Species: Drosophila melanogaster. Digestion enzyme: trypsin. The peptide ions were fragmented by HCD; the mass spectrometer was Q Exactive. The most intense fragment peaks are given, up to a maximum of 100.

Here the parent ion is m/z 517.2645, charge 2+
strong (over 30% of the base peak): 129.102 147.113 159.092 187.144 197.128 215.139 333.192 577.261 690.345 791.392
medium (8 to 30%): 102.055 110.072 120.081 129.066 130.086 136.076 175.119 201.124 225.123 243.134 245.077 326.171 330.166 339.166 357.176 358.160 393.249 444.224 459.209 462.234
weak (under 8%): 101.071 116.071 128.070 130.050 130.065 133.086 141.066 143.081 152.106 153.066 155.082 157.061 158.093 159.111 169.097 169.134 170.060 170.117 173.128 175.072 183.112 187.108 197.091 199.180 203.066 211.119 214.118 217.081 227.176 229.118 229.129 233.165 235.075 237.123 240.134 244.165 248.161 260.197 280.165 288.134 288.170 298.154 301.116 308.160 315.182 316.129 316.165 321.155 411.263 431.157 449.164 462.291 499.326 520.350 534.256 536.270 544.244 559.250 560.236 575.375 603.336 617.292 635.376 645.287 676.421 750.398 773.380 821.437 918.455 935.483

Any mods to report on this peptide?
No, none.

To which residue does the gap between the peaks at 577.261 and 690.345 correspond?
Measured gap 113.084 versus residue mass 113.084: a match to leucine or isoleucine (L/I).

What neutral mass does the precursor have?
In daltons, 1032.514, from (m/z − 1.00728) × 2.

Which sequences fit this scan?
ELTLDEWK (99%)

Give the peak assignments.
y1 (147.113), y2 (333.192), y3 (462.234), y4 (577.261), y5 (690.345), y6 (791.392), b2 (243.134), y1-H2O (129.102), y1-NH3 (130.086), y2-H2O (315.182), y2-NH3 (316.165), y3-H2O (444.224), y4-H2O (559.250), y4-NH3 (560.236), y6-H2O (773.380), b2-H2O (225.123), b3-H2O (326.171), a1 (102.055), a2 (215.139), LD-CO internal (201.124), DE-CO internal (217.081), LD internal (229.118), DE internal (245.077), EW-CO internal (288.134), EW internal (316.129), TLD internal (330.166), LDE internal (358.160), DEW internal (431.157), TLDE internal (459.209), LDEW internal (544.244), Imm-W (159.092)

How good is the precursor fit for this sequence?
Taking 517.2637 as the calculated m/z, the error equals +1.6 ppm.

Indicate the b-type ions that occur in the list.
b2.

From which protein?
LD07162p (vig, Q9V426), residues 294 to 301.